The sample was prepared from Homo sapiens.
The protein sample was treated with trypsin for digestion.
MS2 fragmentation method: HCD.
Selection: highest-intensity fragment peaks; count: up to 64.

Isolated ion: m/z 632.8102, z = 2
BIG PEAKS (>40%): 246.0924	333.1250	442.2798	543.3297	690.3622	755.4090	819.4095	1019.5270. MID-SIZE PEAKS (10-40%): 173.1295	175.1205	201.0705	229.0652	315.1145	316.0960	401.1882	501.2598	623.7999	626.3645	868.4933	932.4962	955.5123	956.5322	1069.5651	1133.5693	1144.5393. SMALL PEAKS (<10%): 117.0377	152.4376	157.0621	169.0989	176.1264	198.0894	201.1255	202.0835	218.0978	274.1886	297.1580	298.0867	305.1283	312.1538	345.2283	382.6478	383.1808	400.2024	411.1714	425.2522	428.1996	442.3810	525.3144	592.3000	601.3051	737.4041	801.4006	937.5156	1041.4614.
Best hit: MNSLEM[Oxidation]TPAVR
Estimated probability: 0.99
Molecular formula: C51H89N15O18S2
Intensity explained: 81%
Protein: Heme oxygenase 1 (HMOX1, P09601)
Protein positions: 186-196
Taxon: Homo sapiens
Residues the ladder does not order: none
Peak assignments: [(819.4095, "y7+"), (442.2798, "y4+"), (246.0924, "b2+"), (690.3622, "y6+"), (755.4090, "y7-CH4SO+"), (1019.5270, "y9+"), (333.1250, "b3+"), (543.3297, "y5+"), (315.1145, "b3-H2O+"), (932.4962, "y8+"), (626.3645, "y6-CH4SO+"), (175.1205, "y1+"), (868.4933, "y8-CH4SO+"), (229.0652, "b2-NH3+"), (173.1295, "SL-CO internal"), (623.7999, "p-H2O++"), (1133.5693, "y10+"), (316.0960, "b3-NH3+"), (1069.5651, "y10-CH4SO+"), (501.2598, "y9-H2O++"), (801.4006, "y7-H2O+"), (202.0835, "NS internal"), (218.0978, "a2+"), (525.3144, "y5-H2O+"), (201.1255, "SL internal"), (428.1996, "b4-H2O+"), (425.2522, "y4-NH3+"), (305.1283, "a3+"), (345.2283, "y3+"), (274.1886, "y2+"), (169.0989, "PA internal")]